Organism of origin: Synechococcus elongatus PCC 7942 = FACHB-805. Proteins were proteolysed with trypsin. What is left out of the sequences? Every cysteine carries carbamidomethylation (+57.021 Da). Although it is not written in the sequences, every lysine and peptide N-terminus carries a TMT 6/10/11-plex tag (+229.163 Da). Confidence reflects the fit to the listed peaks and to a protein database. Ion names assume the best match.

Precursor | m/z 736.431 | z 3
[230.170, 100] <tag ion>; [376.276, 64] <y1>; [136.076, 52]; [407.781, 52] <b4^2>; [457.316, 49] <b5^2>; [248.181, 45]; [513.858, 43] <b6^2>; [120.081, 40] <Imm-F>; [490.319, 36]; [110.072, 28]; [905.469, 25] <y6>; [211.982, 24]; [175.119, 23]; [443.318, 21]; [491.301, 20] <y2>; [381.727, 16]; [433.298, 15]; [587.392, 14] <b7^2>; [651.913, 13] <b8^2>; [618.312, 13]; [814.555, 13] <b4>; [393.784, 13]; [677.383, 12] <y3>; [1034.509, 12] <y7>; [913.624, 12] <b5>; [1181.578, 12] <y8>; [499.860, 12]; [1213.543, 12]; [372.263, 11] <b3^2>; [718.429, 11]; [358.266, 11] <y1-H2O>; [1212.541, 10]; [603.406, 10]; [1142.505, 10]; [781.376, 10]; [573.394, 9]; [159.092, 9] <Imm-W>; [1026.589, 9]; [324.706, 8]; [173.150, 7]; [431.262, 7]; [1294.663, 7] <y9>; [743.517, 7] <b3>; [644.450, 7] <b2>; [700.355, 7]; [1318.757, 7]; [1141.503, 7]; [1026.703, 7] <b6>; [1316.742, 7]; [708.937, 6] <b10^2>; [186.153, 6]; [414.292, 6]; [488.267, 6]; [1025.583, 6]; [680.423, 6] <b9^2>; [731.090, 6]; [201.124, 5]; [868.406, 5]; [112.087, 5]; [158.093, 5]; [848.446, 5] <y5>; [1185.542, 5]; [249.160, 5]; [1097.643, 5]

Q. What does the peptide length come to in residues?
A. Its length is 14 residues.

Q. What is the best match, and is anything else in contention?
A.
1. GKVAVLFEGGNWDK, probability 99%

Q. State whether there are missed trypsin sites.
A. Yes: after K2 (1 in all).

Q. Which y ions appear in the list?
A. y1, y2, y3, y5, y6, y7, y8 and y9.

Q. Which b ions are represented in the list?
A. b2, b3, b4, b5, b6, b7, b8, b9 and b10.

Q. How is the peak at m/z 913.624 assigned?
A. The peak at m/z 913.624 is the ion b5, which here means the first 5 residues (GKVAV), charge 1+.